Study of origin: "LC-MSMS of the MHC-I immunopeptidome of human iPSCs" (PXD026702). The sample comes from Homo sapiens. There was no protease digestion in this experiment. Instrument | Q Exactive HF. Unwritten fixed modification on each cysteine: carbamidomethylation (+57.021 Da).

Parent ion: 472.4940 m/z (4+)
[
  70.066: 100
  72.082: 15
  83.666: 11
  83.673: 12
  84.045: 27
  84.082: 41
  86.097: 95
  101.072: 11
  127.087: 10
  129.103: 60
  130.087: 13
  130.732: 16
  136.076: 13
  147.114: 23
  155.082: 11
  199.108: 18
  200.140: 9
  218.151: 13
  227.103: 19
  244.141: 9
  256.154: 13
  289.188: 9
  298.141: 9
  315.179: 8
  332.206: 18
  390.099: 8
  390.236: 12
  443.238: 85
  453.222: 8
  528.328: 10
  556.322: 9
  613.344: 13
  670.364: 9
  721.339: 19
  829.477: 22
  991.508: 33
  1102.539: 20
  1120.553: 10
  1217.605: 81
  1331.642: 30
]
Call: SRAQLGGPEAAKSDETAAK
Probability correct: 0.99
Molecular formula: C77H131N25O30; Monoisotopic mass: 1885.9494 Da; Protein match: Heat shock protein beta-1 (HSPB1, P04792); Position in protein: 187-205; Organism: Homo sapiens; Neutral mass: 1885.947 Da
Fragment annotation: 147.11 (y1); 218.15 (y2); 289.19 (y3); 390.24 (y4); 721.34 (y7); 991.51 (y10); 1120.55 (y11); 1217.61 (y12); 1331.64 (y14); 244.14 (b2); 315.18 (b3); 443.24 (b4); 556.32 (b5); 613.34 (b6); 670.36 (b7); 129.10 (y1-H2O); 130.09 (y1-NH3); 200.14 (y2-H2O); 1102.54 (y11-H2O); 528.33 (a5); 127.09 (internal GP-CO); 155.08 (internal GP); 199.11 (internal PE-CO); 227.10 (internal PE); 298.14 (internal PEA); 70.07 (immonium P); 84.05 (immonium E-H2O); 84.08 (immonium K-NH3); 86.10 (immonium L/I); 101.07 (immonium Q)